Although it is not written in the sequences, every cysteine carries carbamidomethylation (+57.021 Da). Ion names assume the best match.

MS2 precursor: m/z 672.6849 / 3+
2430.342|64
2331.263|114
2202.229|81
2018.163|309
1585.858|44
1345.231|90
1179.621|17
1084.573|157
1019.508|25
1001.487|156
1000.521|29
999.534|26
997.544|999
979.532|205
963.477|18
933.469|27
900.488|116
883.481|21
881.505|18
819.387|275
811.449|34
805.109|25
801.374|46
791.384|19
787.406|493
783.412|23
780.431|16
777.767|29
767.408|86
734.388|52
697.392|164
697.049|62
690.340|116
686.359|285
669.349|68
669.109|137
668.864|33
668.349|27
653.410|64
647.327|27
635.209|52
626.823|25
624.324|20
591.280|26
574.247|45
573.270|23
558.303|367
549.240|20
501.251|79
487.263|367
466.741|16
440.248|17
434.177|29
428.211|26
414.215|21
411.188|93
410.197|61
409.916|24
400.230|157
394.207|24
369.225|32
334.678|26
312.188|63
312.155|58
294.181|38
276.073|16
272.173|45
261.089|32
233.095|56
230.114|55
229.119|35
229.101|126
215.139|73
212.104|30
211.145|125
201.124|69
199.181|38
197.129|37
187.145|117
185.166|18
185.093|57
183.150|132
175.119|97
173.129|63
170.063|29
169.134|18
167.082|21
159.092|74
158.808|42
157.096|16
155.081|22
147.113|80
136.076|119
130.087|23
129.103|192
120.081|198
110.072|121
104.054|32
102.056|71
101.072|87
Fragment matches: 175.119 (y(1)), 400.230 (y(3)), 487.263 (y(4)), 558.303 (y(5)), 686.359 (y(6)), 787.406 (y(7)), 394.207 (y(7)^2+), 900.488 (y(8)), 997.544 (y(9)), 1084.573 (y(10)), 428.211 (b(4)), 591.280 (b(5)), 690.340 (b(6)), 819.387 (b(7)), 1019.508 (b(9)), 668.349 (y(6)-18), 334.678 (y(6)-18^2+), 979.532 (y(9)-18), 411.188 (b(4)-17), 573.270 (b(5)-18), 574.247 (b(5)-17), 801.374 (b(7)-18), 1001.487 (b(9)-18), 101.072 (a(1)), 157.096 (int(SP-28)), 167.082 (int(SP-18)), 173.129 (int(LS-28)), 183.150 (int(PL-28)), 185.093 (int(SP)), 187.145 (int(LT-28)), 197.129 (int(LT-18)), 201.124 (int(LS)), 211.145 (int(PL)), 212.104 (int(TQ-18)), 215.139 (int(LT)), 229.119 (int(LD)), 230.114 (int(TQ)), 440.248 (int(PLTQ)), 102.056 (E immonium), 136.076 (Y immonium)
Proposed peptide: QALDYVELSPLTQASPQR
Posterior probability: 99%
Modifications: none | Molecular formula: C88H142N24O30 | Monoisotopic mass: 2015.0324 Da | Cleavages seen: 13 of 17 | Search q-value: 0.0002 | Protein's organism: Homo sapiens | Measured neutral mass: 2015.033 Da

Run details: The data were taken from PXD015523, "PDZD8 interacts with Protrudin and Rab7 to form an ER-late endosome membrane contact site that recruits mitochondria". Sample: Homo sapiens. Recorded for this sample: strain: HCT116; material: cells; treatment: DSP crosslinking; extract: immunoprecipitation, on-bead tryptic digest. Protease used: trypsin. MS instrument: Q Exactive Plus. The peak lists were processed by MaxQuant, which moves fragments of known charge to their 1+ m/z.